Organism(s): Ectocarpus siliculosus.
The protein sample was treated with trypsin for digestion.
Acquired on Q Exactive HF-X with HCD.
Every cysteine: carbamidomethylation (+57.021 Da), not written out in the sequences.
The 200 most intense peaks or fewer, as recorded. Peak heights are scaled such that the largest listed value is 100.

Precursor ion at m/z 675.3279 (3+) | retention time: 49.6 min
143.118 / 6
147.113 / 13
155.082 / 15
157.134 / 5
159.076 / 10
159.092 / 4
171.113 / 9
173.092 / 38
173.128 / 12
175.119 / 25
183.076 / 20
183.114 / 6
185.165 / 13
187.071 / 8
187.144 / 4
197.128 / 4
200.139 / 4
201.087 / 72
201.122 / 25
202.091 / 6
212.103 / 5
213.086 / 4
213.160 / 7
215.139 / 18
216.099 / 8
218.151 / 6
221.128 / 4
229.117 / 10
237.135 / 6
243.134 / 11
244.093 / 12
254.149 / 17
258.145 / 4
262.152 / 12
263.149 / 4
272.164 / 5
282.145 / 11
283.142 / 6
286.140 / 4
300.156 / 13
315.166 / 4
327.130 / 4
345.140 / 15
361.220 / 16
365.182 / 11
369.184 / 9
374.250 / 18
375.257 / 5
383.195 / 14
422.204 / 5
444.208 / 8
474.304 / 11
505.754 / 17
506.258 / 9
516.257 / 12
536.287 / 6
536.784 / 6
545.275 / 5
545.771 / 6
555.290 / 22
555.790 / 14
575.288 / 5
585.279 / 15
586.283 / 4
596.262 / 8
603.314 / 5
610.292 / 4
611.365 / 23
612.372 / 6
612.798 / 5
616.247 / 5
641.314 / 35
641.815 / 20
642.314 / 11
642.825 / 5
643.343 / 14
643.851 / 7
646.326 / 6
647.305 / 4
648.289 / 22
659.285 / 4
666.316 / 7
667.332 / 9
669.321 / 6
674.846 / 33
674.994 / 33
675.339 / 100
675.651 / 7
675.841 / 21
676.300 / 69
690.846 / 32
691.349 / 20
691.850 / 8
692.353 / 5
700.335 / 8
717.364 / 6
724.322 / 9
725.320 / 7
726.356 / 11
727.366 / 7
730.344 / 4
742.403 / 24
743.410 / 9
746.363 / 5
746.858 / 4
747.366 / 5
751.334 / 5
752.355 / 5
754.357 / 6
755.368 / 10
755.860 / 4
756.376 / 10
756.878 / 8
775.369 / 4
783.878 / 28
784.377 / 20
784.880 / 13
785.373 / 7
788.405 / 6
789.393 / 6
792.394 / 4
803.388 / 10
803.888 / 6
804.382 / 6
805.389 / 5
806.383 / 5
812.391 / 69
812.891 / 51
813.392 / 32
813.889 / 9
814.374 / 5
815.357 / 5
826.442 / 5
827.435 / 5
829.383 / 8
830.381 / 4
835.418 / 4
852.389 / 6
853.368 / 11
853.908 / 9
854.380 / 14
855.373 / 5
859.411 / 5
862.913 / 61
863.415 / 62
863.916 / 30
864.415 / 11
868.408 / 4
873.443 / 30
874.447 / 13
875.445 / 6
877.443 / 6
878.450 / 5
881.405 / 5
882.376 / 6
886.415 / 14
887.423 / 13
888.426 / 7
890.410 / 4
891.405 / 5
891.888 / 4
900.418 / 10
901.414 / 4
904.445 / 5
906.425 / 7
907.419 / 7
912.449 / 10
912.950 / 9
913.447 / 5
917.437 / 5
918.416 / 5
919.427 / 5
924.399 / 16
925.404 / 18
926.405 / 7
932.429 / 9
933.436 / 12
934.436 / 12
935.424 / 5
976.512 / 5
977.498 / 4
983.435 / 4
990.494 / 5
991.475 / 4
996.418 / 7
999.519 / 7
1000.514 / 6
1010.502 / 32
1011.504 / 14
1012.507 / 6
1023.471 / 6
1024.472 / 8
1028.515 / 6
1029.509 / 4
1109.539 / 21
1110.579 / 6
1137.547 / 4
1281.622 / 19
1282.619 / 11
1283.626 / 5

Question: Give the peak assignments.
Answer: 143.118 int. AV-CO | 159.076 int. TG | 171.113 int. AV | 173.092 a2 | 173.128 int. VT-CO | 175.119 y1 | 183.076 b2-H2O | 183.114 int. VT-H2O | 185.165 int. IV-CO | 187.071 int. GE | 201.087 b2 | 201.122 int. VT | 202.091 b2 13C | 213.160 int. IV | 216.099 int. TGG | 229.117 int. EV | 237.135 int. VH | 244.093 int. GGE | 258.145 int. VTG | 262.152 y2 | 272.164 a3 | 282.145 b3-H2O | 286.140 int. GEV | 300.156 b3 | 315.166 int. VTGG | 345.140 int. TGGE | 361.220 y3 | 383.195 b4-H2O | 474.304 y4 | 505.754 y8 2+ | 506.258 y8 2+ 13C | 555.290 y9 2+ | 555.790 y9 2+ 13C | 611.365 y5 | 612.372 y5 13C | 612.798 y10 2+ | 641.314 y11 2+ | 641.815 y11 2+ 13C | 642.314 y11 2+ 13C2 | 669.321 p-H2O 3+ | 690.846 y12 2+ | 691.349 y12 2+ 13C | 691.850 y12 2+ 13C2 | 692.353 y12 2+ 13C3 | 742.403 y6 | 743.410 y6 13C | 746.363 y13-H2O 2+ | 746.858 y13-H2O 2+ 13C | 747.366 y13-H2O 2+ 13C2 | 755.368 y13 2+ | 775.369 y14-NH3 2+ | 783.878 y14 2+ | 784.377 y14 2+ 13C | 784.880 y14 2+ 13C2 | 803.388 y15-H2O 2+ | 803.888 y15-H2O 2+ 13C | 812.391 y15 2+ | 812.891 y15 2+ 13C | 813.392 y15 2+ 13C2 | 813.889 y15 2+ 13C3 | 853.908 y16-H2O 2+ | 862.913 y16 2+ | 863.415 y16 2+ 13C | 863.916 y16 2+ 13C2 | 864.415 y16 2+ 13C3 | 873.443 y7 | 874.447 y7 13C | 875.445 y7 13C2 | 912.449 y17 2+ | 912.950 y17 2+ 13C | 913.447 y17 2+ 13C2 | 1010.502 y8 | 1011.504 y8 13C | 1012.507 y8 13C2 | 1281.622 y11 | 1282.619 y11 13C | 1283.626 y11 13C2

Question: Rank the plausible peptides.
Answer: EAVTGGEVGDVHMMHIVSR - high, 99%
Looks chimeric with: GAVDKGDTAAIVAEQNCFR (3+), giving 596.262 y4 | 724.322 y5 | 853.368 y6 | 924.399 y7 | 1023.471 y8